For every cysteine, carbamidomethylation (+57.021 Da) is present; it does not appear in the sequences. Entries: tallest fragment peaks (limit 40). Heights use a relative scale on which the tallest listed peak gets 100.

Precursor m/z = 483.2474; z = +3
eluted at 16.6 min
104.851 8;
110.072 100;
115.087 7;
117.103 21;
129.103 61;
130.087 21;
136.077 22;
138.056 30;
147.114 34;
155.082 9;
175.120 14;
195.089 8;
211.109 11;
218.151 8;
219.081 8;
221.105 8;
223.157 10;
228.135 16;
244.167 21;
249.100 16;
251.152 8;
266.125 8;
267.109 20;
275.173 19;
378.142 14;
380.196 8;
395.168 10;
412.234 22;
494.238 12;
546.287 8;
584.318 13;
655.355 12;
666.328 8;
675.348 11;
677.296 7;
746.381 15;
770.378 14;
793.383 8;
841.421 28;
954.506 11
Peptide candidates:
#1 VQEHIADATAHGAK (99%)
Precursor error: -0.8 ppm
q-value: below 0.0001
Taxon: Bordetella bronchiseptica
Neutral mass: 1446.720 Da
Order not fixed by the main ion series: V1-Q2, T9-A10
Assigned peaks: 110.07 (immonium H); 129.10 (y1-H2O); 130.09 (y1-NH3); 147.11 (y1); 195.09 (int HG); 211.11 (b2-NH3); 218.15 (y2); 223.16 (int HI-CO); 228.14 (b2); 249.10 (int EH-H2O); 251.15 (int HI); 266.13 (int AHG); 267.11 (int EH); 275.17 (y3); 380.20 (int EHI); 395.17 (int QEH); 412.23 (y4); 494.24 (b4); 546.29 (y11++); 584.32 (y6); 655.36 (y7); 666.33 (y13-NH3++); 770.38 (y8); 793.38 (b7); 841.42 (y9); 954.51 (y10)

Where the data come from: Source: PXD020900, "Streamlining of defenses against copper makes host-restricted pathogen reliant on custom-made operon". This sample is of Bordetella bronchiseptica origin. Sample details: material: cells; medium: Stainer-Scholte medium. Digestion: trypsin. Acquired on Q Exactive.